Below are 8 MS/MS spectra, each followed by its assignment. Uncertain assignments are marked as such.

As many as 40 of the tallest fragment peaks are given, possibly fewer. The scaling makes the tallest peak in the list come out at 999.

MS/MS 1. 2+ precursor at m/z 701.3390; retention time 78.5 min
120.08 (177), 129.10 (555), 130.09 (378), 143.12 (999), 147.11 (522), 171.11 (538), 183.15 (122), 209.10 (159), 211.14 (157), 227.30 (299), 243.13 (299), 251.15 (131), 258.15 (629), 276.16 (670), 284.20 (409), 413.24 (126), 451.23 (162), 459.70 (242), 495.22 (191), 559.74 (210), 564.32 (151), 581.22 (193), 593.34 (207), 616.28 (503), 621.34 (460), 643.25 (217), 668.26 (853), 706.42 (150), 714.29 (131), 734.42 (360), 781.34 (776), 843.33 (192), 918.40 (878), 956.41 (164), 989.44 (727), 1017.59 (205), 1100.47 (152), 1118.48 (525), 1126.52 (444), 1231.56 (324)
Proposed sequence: GILEAHLSSCDEK
Chance of being right: 99%
Calculated mass: 1400.6606 Da; Share of listed intensity explained: 88%; Order not shown by the fragments: G1-I2, S9-D11
Peaks accounted for:
* 129.10 = y1-H2O
* 130.09 = y1-NH3
* 143.12 = a2
* 147.11 = y1
* 171.11 = b2
* 209.10 = AH internal
* 243.13 = LE internal
* 251.15 = HL internal
* 258.15 = y2-H2O
* 276.16 = y2
* 284.20 = b3
* 413.24 = b4
* 451.23 = LEAH internal
* 459.70 = y8++
* 495.22 = y9++
* 559.74 = y10++
* 581.22 = y5
* 593.34 = a6
* 616.28 = y11++
* 621.34 = b6
* 668.26 = y6
* 706.42 = a7
* 734.42 = b7
* 781.34 = y7
* 918.40 = y8
* 989.44 = y9
* 1100.47 = y10-H2O
* 1118.48 = y10
* 1126.52 = b11
* 1231.56 = y11

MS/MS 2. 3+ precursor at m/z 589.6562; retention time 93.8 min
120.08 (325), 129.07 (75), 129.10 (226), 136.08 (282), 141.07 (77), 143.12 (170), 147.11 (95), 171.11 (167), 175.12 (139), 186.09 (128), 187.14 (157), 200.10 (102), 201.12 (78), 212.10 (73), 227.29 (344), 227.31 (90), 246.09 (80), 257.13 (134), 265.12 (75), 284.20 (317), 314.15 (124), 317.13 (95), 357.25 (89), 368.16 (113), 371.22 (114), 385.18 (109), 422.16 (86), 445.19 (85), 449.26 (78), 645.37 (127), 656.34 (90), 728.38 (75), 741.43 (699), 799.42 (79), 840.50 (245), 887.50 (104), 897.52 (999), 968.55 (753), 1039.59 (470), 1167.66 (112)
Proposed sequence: IGIMGGAQAAGVLT[Dehydrated]QIER
Chance of being right: 55%
Also possible: IGIMGGAQAAGVLTQIE[Dehydrated]R (prob. 30%)
Peaks accounted for (top candidate):
* 129.07 = GA internal
* 143.12 = a2
* 171.11 = b2
* 175.12 = y1
* 186.09 = GGA internal
* 200.10 = AQ internal
* 212.10 = T[Dehydrated]Q internal
* 246.09 = MGG internal
* 257.13 = GAQ internal
* 284.20 = b3
* 314.15 = GGAQ internal
* 317.13 = MGGA internal
* 371.22 = y6++
* 449.26 = y8++
* 728.38 = b8
* 741.43 = y6
* 840.50 = y7
* 897.52 = y8
* 968.55 = y9
* 1039.59 = y10
* 1167.66 = y11

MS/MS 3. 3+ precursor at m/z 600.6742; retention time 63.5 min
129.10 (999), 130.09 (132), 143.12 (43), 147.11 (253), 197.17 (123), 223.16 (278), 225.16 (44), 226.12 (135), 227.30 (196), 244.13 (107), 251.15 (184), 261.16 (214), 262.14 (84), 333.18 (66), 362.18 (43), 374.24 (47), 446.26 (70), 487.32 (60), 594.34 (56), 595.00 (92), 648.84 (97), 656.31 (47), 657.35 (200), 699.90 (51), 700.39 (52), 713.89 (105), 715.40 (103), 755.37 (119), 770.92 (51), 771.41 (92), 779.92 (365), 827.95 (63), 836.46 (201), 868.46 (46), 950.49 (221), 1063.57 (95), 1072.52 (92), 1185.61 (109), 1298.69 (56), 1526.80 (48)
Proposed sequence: KIEELSK[Methyl]VQEDLLNK
Chance of being right: 40%
Also possible: KIEELSKVQED[Methyl]LLNK (prob. 30%); KIEELSKVQE[Methyl]DLLNK (prob. 15%)
Peaks accounted for (top candidate):
* 129.10 = y1-H2O
* 130.09 = y1-NH3
* 147.11 = y1
* 225.16 = b2-NH3
* 244.13 = y2-NH3
* 261.16 = y2
* 374.24 = y3
* 487.32 = y4
* 594.34 = y10++
* 595.00 = p-NH3+++
* 648.84 = b11-NH3++
* 657.35 = b11++
* 700.39 = b6
* 713.89 = b12++
* 715.40 = y12++
* 770.92 = y13-H2O++
* 771.41 = y13-NH3++
* 779.92 = y13++
* 827.95 = y14-NH3++
* 836.46 = y14++

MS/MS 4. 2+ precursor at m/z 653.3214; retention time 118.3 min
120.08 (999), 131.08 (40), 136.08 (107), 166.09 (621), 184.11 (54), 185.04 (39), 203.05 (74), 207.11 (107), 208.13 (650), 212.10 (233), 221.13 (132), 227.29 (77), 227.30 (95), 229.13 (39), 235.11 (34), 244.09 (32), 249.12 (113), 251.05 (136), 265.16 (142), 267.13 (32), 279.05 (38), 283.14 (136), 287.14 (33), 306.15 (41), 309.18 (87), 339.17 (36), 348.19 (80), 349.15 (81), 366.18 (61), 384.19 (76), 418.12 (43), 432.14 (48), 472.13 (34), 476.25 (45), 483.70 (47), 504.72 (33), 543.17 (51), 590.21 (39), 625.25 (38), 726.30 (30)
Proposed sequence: AYNETFTLTFV
Chance of being right: 55%
Peaks accounted for:
* 120.08 = Imm-F
* 136.08 = Imm-Y
* 207.11 = a2
* 235.11 = b2
* 265.16 = y2
* 348.19 = y3-H2O
* 349.15 = b3
* 726.30 = b6

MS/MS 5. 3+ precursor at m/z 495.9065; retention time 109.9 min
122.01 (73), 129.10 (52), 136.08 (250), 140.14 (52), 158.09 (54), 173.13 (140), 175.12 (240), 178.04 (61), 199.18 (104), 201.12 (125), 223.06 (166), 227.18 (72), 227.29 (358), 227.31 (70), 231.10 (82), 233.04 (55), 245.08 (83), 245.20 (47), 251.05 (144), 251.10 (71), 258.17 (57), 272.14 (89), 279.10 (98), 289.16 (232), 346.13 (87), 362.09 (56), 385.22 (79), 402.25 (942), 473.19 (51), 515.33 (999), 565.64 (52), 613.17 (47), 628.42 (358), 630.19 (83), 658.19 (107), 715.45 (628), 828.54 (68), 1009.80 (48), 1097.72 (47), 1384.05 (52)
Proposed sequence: C[Methylthio]TEDYLSLILNR
Chance of being right: 99%
Calculated mass: 1484.7003 Da; Share of listed intensity explained: 86%; From protein: Albumin (ALB, P02769); Location: 471-482; Specificity: one end was not made by the enzyme; Order not shown by the fragments: C1-T2, E3-Y5
Peaks accounted for:
* 122.01 = a1
* 136.08 = Imm-Y
* 158.09 = y1-NH3
* 173.13 = LS-CO internal
* 175.12 = y1
* 199.18 = LI-CO internal
* 201.12 = LS internal
* 223.06 = a2
* 227.18 = LI internal
* 231.10 = TE internal
* 233.04 = b2-H2O
* 245.08 = ED internal
* 251.05 = b2
* 251.10 = DY-CO internal
* 258.17 = y4++
* 272.14 = y2-NH3
* 279.10 = DY internal
* 289.16 = y2
* 346.13 = TED internal
* 362.09 = b3-H2O
* 385.22 = y3-NH3
* 402.25 = y3
* 515.33 = y4
* 628.42 = y5
* 630.19 = a5
* 658.19 = b5
* 715.45 = y6
* 828.54 = y7

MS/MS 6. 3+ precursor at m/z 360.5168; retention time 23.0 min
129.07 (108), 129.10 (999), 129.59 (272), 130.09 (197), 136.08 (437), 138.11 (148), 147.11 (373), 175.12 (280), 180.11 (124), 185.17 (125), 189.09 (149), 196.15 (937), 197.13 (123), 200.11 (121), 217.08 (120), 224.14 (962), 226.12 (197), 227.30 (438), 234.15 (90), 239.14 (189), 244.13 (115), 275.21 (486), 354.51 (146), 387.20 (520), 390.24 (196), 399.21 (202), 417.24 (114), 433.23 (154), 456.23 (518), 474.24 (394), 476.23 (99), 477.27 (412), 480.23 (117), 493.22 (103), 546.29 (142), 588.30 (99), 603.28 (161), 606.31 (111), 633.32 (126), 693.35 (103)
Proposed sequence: QLYS[Dehydrated]ESDKK
Chance of being right: 55%
Peaks accounted for:
* 129.10 = y1-H2O
* 129.59 = y2-NH3++
* 130.09 = y1-NH3
* 136.08 = Imm-Y
* 138.11 = y2++
* 147.11 = y1
* 189.09 = ES-CO internal
* 217.08 = ES internal
* 224.14 = b2-H2O
* 239.14 = y4++
* 244.13 = DK internal
* 275.21 = y2
* 354.51 = p-H2O+++
* 387.20 = b3-H2O
* 390.24 = y3
* 456.23 = b4-H2O
* 474.24 = b4
* 477.27 = y4
* 588.30 = y5-H2O
* 603.28 = b5
* 606.31 = y5

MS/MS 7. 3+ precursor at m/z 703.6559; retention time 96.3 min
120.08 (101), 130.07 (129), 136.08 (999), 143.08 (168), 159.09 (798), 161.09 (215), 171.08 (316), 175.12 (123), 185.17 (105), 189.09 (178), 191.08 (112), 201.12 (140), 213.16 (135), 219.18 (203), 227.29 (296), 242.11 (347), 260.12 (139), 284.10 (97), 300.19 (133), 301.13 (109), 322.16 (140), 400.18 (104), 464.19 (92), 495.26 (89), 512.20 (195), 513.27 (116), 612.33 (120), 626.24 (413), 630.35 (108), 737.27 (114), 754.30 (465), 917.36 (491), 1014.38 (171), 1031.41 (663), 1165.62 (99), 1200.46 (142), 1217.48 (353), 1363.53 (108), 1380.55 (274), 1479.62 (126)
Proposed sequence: STAASIVVYWNYQNSTC[Methylthio]R
Chance of being right: 99%
Calculated mass: 2107.9455 Da; Share of listed intensity explained: 86%; From protein: Protease 1 (P15636); Location: 269-286; Specificity: one end was not made by the enzyme; Order not shown by the fragments: S1-T2, A4-V7, S15-C17
Peaks accounted for:
* 136.08 = Imm-Y
* 143.08 = AA internal
* 159.09 = Imm-W
* 161.09 = a2
* 171.08 = b2-H2O
* 175.12 = y1
* 185.17 = IV-CO internal
* 189.09 = b2
* 201.12 = SI internal
* 213.16 = IV internal
* 242.11 = b3-H2O
* 260.12 = b3
* 300.19 = SIV internal
* 301.13 = WN internal
* 400.18 = b5-H2O
* 464.19 = YWN internal
* 512.20 = y4
* 513.27 = b6-H2O
* 612.33 = b7-H2O
* 626.24 = y5
* 630.35 = b7
* 737.27 = y6-NH3
* 754.30 = y6
* 917.36 = y7
* 1014.38 = y8-NH3
* 1031.41 = y8
* 1200.46 = y9-NH3
* 1217.48 = y9
* 1363.53 = y10-NH3
* 1380.55 = y10
* 1479.62 = y11

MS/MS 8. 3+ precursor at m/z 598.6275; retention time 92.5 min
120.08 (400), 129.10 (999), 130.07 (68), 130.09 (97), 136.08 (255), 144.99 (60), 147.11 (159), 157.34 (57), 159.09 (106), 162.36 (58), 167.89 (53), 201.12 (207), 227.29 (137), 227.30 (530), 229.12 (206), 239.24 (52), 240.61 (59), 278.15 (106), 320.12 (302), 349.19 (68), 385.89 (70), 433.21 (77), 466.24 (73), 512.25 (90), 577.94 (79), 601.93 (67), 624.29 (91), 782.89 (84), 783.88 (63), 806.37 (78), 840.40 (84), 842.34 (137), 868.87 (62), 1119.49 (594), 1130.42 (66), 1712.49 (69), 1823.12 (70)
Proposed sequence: IDFGLKPTDYMYAMK at M+1
Chance of being right: 99%
Calculated mass: 1791.8576 Da; Share of listed intensity explained: 67%; Order not shown by the fragments: F3-G4, P7-D9, Y10-M11
Peaks accounted for:
* 120.08 = Imm-F
* 129.10 = y1-H2O
* 130.09 = y1-NH3
* 136.08 = Imm-Y
* 147.11 = y1
* 201.12 = a2
* 229.12 = b2
* 278.15 = y2
* 320.12 = DFG internal
* 349.19 = y3
* 433.21 = b4
* 512.25 = y4
* 624.29 = y10++
* 782.89 = y13++
* 806.37 = y6
* 840.40 = y14++
* 1119.49 = y9

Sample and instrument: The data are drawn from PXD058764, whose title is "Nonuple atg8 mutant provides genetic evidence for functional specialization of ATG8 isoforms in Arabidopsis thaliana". Organism: Arabidopsis thaliana. Conditions of this sample: strain: Col-0; material: seedlings, 7-day-old; extract: streptavidin pull-down of biotinylated proteins, on-bead trypsin digest. The digesting enzyme was trypsin. The measurements used Orbitrap Exploris 480 as the mass spectrometer and HCD for fragmentation.